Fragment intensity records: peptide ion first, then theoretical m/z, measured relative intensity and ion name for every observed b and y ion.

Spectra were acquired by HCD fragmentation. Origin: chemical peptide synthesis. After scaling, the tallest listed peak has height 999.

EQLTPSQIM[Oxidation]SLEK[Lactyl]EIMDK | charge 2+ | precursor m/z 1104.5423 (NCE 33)
147.1128;306 y(1)
258.1085;999 b(2)
262.1397;287 y(2)
371.1925;518 b(3)
393.1802;360 y(3)
472.2402;187 b(4)
506.2643;291 y(4)
635.3069;197 y(5)
835.4230;386 y(6)
868.9259;217 y(14) 2+
964.4656;297 y(7)
1077.5497;149 y(8)
1164.5817;420 y(9)
1311.6171;251 y(10)
1424.7012;155 y(11)
1736.8445;292 y(14)

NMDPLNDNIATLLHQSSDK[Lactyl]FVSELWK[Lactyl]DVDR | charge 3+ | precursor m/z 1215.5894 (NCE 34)
175.1190;999 y(1)
246.0907;436 b(2)
361.1176;239 b(3)
389.2143;310 y(3)
504.2412;264 y(4)
704.3574;194 y(5)
890.4366;421 y(6)
1219.5953;493 y(9)
1318.6637;344 y(10)
1480.7355;251 y(24) 2+

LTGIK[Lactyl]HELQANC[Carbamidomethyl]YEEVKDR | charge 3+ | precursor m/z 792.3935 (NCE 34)
175.1190;999 y(1)
215.1390;408 b(2)
290.1459;130 y(2)
418.2408;158 y(3)
517.3093;243 y(4)
546.8060;75 b(9) 2+
646.3519;352 y(5)
775.3945;498 y(6)
851.4622;204 b(7)
938.4578;438 y(7)
964.5462;122 b(8)
1092.6047;138 b(9)
1101.0308;97 b(18) 2+
1277.6848;100 b(11)

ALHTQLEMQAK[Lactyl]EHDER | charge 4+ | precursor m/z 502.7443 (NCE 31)
175.1190;999 y(1)
185.1284;857 b(2)
186.0873;33 y(4) 3+
276.1505;126 b(5) 2+
278.6273;13 y(4) 2+
304.1616;819 y(2)
322.1874;297 b(3)
332.6925;159 b(6) 2+
397.2138;58 b(7) 2+
419.1885;208 y(3)
443.2067;126 y(6) 2+
462.7340;132 b(8) 2+
478.7253;428 y(7) 2+
529.2474;45 y(12) 3+
542.7545;119 y(8) 2+
551.2936;396 b(5)
556.2474;358 y(4)
608.2748;272 y(9) 2+
662.3399;635 b(11) 2+
664.3777;337 b(6)
672.7961;80 y(10) 2+
685.2900;248 y(5)
793.3674;15 y(12) 2+
793.4203;312 b(7)
885.4061;256 y(6)
956.4432;86 y(7)
1084.5018;34 y(8)

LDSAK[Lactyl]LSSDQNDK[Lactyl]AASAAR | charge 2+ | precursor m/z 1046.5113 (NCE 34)
175.1190;117 y(1)
229.1183;95 b(2)
246.1561;78 y(2)
316.1503;102 b(3)
317.1932;114 y(3)
387.1874;73 b(4)
404.2252;205 y(4)
475.2623;189 y(5)
546.2994;209 y(6)
587.3035;150 b(5)
700.3876;23 b(6)
746.4155;322 y(7)
861.4424;94 y(8)
975.4854;111 y(9)
1103.5439;238 y(10)
1218.5709;200 y(11)
1305.6029;352 y(12)
1392.6350;999 y(13)
1505.7190;522 y(14)
1705.8351;50 y(15)

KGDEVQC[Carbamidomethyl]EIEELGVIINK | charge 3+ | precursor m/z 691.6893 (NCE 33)
147.1128;150 y(1)
261.1557;686 y(2)
329.1638;86 b(6) 2+
374.2398;499 y(3)
409.1791;81 b(7) 2+
430.1932;89 b(4)
473.7004;91 b(8) 2+
487.3239;518 y(4)
529.2617;341 b(5)
586.3923;160 y(5)
594.7637;37 b(10) 2+
643.4138;999 y(6)
657.3203;483 b(6)
756.4978;312 y(7)
817.3509;241 b(7)
885.5404;289 y(8)
946.3935;936 b(8)
1014.5830;386 y(9)
1059.4775;419 b(9)
1127.6670;109 y(10)
1188.5201;191 b(10)
1317.5627;332 b(11)
1487.6682;31 b(13)
1586.7367;27 b(14)

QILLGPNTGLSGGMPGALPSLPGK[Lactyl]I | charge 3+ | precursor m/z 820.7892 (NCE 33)
132.1019;53 y(1)
242.1499;169 b(2)
332.2180;203 y(2)
355.2340;104 b(3)
389.2395;73 y(3)
468.3181;50 b(4)
486.2922;999 y(4)
599.3763;65 y(5)
783.4611;203 y(7)
894.5043;104 b(9)
1007.5884;52 b(10)
1121.6565;130 y(11)
1208.6633;160 b(13)
1339.7039;142 b(14)
1564.8152;37 b(17)

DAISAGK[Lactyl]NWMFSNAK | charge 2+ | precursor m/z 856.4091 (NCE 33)
147.1128;364 y(1)
187.0713;690 b(2)
218.1499;284 y(2)
300.1554;516 b(3)
332.1928;232 y(3)
387.1874;240 b(4)
419.2249;765 y(4)
515.2460;39 b(6)
566.2933;999 y(5)
627.8004;45 y(10) 2+
697.3338;738 y(6)
715.3621;56 b(7)
883.4131;539 y(7)
997.4560;887 y(8)
1197.5721;196 y(9)
1254.5936;970 y(10)
1325.6307;484 y(11)
1412.6627;817 y(12)

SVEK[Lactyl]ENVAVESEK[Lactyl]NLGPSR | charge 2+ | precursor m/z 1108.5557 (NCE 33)
175.1190;123 y(1)
416.2252;332 y(4)
529.3093;161 y(5)
843.4683;284 y(7)
1059.5430;311 y(9)
1188.5854;564 y(10)
1287.6539;720 y(11)
1358.6910;999 y(12)
1457.7594;240 y(13)
1571.8024;304 y(14)
1700.8450;215 y(15)